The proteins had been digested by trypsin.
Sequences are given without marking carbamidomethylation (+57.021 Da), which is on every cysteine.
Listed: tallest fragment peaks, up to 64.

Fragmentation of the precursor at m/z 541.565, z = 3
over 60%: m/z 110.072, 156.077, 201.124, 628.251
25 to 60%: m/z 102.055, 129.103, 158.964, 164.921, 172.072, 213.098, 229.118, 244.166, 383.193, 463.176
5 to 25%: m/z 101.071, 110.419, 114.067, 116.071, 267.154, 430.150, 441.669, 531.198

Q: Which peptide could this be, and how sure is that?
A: VENGVQACHPTGCGH (0.99)

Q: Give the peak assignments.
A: 101.071 = Q immonium, 102.055 = E immonium, 110.072 = H immonium, 156.077 = y1, 172.072 = internal-NG, 201.124 = a2, 213.098 = y2, 229.118 = b2, 430.150 = y4, 463.176 = y8^2, 531.198 = y5, 628.251 = y6

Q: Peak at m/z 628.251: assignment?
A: Ion y6 is the peak at m/z 628.251: the last 6 residues (PTGCGH), charge 1+.

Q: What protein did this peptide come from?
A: Fc gamma binding protein (Fcgbp, A0A8I5ZQD3), residues 2094 to 2108 (not unique: other genes encoding it, 1).

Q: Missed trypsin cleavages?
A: None.

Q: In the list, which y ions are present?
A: y1, y2, y4, y5, y6 and y8.